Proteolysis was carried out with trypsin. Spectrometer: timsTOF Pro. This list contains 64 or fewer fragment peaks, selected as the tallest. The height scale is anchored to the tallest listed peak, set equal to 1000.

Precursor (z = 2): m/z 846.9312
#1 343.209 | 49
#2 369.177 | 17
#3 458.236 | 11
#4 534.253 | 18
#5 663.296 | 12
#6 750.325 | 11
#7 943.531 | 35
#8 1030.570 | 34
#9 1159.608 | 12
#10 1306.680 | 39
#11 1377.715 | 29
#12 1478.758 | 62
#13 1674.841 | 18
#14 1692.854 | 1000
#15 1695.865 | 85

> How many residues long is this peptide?
The peptide has 15 residues.

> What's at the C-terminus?
The residue is arginine (R).

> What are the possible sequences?
DVTAFESPFLKDPAR, 99%

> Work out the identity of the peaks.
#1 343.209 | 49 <y3>
#2 369.177 | 17 <b4-H2O>
#3 458.236 | 11 <y4>
#4 534.253 | 18 <b5>
#5 663.296 | 12 <b6>
#6 750.325 | 11 <b7>
#7 943.531 | 35 <y8>
#8 1030.570 | 34 <y9>
#9 1159.608 | 12 <y10>
#10 1306.680 | 39 <y11>
#11 1377.715 | 29 <y12>
#12 1478.758 | 62 <y13>
#13 1674.841 | 18 <none>
#14 1692.854 | 1000 <precursor>
#15 1695.865 | 85 <none>

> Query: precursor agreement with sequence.
Calculated m/z 846.9332 implies an error of -2.4 ppm.